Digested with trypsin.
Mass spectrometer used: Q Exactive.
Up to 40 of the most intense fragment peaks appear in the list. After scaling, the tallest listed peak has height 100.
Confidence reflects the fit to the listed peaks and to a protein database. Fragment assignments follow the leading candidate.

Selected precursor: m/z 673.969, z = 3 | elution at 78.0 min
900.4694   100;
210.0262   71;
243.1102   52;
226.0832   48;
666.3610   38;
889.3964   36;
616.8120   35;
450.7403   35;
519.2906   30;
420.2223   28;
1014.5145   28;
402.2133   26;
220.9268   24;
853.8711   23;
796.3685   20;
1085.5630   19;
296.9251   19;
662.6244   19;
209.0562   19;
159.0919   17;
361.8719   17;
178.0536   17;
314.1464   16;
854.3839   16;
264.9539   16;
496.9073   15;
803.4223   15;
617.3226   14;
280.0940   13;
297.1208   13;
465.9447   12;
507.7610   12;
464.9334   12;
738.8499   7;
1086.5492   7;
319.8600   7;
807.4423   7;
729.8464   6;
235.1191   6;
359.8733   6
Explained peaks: 420.2223 [y4], 519.2906 [y5], 666.3610 [y6], 803.4223 [y7], 402.2133 [y7^2], 900.4694 [y8], 450.7403 [y8^2], 1014.5145 [y9], 507.7610 [y9^2], 1085.5630 [y10], 616.8120 [y11^2], 738.8499 [y13^2], 796.3685 [y14^2], 853.8711 [y15^2], 889.3964 [y16^2], 243.1102 [b2], 314.1464 [b3], 729.8464 [y13-18^2], 226.0832 [b2-17], 297.1208 [b3-17], 235.1191 [internal PH]
Assignment: NQADDEDFANPHFVSTGR
Confidence in the match: good
Also possible: none in contention
Mods: none; Molecular formula: C85H122N26O32; Calculated monoisotopic mass: 2018.8718 Da; Share of listed intensity explained: 65%; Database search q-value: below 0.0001; Neutral mass: 2018.885 Da; Stretches of unproven order: N1-Q2, E6-D7, S15-R18